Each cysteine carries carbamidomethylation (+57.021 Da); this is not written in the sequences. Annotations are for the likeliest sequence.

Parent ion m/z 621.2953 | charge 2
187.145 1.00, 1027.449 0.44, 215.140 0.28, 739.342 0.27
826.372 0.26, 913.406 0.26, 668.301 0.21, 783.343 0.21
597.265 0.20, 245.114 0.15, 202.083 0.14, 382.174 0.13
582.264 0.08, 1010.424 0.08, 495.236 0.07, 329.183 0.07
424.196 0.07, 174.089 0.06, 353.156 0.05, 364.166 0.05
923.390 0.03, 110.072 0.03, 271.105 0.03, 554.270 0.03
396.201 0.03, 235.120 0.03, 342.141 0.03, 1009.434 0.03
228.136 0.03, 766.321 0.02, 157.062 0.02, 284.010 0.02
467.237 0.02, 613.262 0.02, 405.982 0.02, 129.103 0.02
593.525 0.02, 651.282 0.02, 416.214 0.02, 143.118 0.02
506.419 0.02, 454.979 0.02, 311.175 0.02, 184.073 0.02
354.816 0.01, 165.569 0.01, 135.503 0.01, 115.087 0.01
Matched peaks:
mz,ion
110.07,imm H
174.09,internal-NS-28
184.07,internal-NS-18
187.15,a2
202.08,internal-NS
215.14,b2
228.14,internal-LN
235.12,internal-HP
245.11,y2
311.18,b3-18
329.18,b3
353.16,internal-SQH
364.17,y3-18
382.17,y3
416.21,b4
424.20,internal-ASQH
597.27,y5
651.28,y6-17
668.30,y6
739.34,y7
826.37,y8
913.41,y9
1009.43,y10-18
1010.42,y10-17
1027.45,y10
Possible peptides: {"TLNSSAASQHPE": "99%"}
Mods: none; Elemental formula: C50H80N16O21; Mass error: +6.2 ppm; Backbone bonds with an ion: 8 of 11; Protein match: Nocturnin (NOCT, Q9UK39); Position in protein: 81-92; Measured neutral mass: 1240.576 Da; Order taken from the database: T1-L2, S8-Q9, P11-E12

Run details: Sample: Homo sapiens. The technique used to fragment the peptides was HCD.